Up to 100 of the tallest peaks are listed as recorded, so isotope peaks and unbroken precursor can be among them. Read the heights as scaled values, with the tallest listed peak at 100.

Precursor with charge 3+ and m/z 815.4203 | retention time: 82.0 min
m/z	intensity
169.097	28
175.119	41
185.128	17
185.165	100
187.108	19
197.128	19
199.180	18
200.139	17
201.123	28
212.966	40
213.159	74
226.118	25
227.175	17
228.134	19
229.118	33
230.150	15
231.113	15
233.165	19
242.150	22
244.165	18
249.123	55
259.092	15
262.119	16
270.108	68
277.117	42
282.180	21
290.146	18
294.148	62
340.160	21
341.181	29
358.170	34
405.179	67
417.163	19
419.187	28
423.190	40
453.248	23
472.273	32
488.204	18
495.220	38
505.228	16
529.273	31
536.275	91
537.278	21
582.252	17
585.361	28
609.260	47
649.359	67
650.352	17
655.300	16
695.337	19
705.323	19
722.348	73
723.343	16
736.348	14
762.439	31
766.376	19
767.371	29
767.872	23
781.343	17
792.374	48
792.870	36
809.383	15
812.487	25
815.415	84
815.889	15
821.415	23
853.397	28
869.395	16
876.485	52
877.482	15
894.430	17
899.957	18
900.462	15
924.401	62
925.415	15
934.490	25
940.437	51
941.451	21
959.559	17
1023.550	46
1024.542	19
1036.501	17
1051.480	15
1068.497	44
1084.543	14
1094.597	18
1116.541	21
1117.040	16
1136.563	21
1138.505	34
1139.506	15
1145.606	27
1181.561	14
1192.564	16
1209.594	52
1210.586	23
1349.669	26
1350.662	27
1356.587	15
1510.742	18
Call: VLPGDPQNLSDVDAFNLLLEM(ox)K 99%
PTMs: oxidation on M21
Calculated mass: 2443.2305 Da
Mass error: +3.5 ppm
Explained intensity: 45%
Cleavages seen: 12 of 21
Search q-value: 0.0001
Protein match: TraB domain-containing protein (TRABD, Q58DF3)
Residues: 29-50
Taxon: Bos taurus
Measured neutral mass: 2443.239 Da
Order not fixed by the main ion series: V1-L2, P3-N8, S10-D11, V12-D13, M21-K22
Assignments:
mz,ion
185.165,a2
213.159,b2
230.150,y2-CH4SO
270.108,int PGD
277.117,y2-NH3
294.148,y2
340.160,int PQN
405.179,y3-H2O
417.163,int SDVD
423.190,y3
453.248,int PQNL
472.273,y4-CH4SO
495.220,int PGDPQ
536.275,y4
537.278,y4 isotope
585.361,y5-CH4SO
609.260,int PGDPQN
649.359,y5
655.300,int PQNLSD
762.439,y6
812.487,y7-CH4SO
815.415,parent+++
821.415,b8
876.485,y7
877.482,y7 isotope
934.490,b9
959.559,y8-CH4SO
1023.550,y8
1084.543,y20-CH4SO++
1094.597,y9
1116.541,y20++
1117.040,y20++ isotope
1136.563,b11
1350.662,b13
1510.742,y13

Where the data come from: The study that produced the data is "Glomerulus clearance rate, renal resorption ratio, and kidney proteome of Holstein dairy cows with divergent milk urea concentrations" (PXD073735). The sample material stems from Bos taurus. Conditions of this sample: strain: German Holstein; material: kidney cortex and medulla; medium: total mixed ration, 15% crude protein. The enzyme used for digestion was trypsin. Acquisition instrument: Q Exactive HF.